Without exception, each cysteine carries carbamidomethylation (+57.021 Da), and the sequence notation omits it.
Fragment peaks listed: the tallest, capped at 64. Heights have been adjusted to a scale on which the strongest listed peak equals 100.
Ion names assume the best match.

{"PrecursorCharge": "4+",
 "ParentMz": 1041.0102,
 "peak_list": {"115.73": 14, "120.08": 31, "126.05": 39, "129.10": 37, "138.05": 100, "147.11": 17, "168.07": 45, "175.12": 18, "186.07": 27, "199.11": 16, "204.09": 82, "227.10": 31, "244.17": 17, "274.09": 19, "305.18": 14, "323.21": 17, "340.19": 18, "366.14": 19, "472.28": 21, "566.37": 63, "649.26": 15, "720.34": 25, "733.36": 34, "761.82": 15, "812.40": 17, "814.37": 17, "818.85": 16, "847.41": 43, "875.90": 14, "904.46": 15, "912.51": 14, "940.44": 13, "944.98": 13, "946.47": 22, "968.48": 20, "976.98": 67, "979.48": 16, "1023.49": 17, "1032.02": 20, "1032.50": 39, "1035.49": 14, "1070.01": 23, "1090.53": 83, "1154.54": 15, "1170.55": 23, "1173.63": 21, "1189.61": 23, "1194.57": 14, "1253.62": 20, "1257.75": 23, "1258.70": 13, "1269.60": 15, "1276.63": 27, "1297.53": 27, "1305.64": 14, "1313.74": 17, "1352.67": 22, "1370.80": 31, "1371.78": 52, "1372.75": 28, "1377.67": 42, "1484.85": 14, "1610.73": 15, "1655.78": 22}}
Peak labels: 120.08 -> immonium F | 129.10 -> y1-H2O | 147.11 -> y1 | 305.18 -> y3 | 720.34 -> b14 2+ | 812.40 -> b16 2+ | 944.98 -> y18-CH4SO 2+ | 946.47 -> b19-H2O 2+ | 968.48 -> y18-NH3 2+ | 976.98 -> y18 2+ | 1032.50 -> y19-H2O 2+ | 1070.01 -> y20 2+ | 1194.57 -> y11 | 1269.60 -> y24 2+ | 1352.67 -> y26-H2O 2+
Call: FNQAIAHPGEM[+15.9949]VGALAAQSLGEPATQM[+15.9949]TLNTFHYAGVSAK (uncertain, 60%); other (uncertain, 40%)
Precursor neutral mass: 4160.012 Da

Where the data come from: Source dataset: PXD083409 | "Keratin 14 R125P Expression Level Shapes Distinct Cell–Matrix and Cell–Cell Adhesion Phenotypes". In terms of species, the sample is from Homo sapiens. Experimental condition: material: integrin adhesion complexes from keratinocytes; time: 72 h culture; extract: DTBP-crosslinked integrin adhesion complex isolation, in-gel trypsin digestion. The protease used was trypsin. Tandem mass spectra were obtained on Q Exactive HF.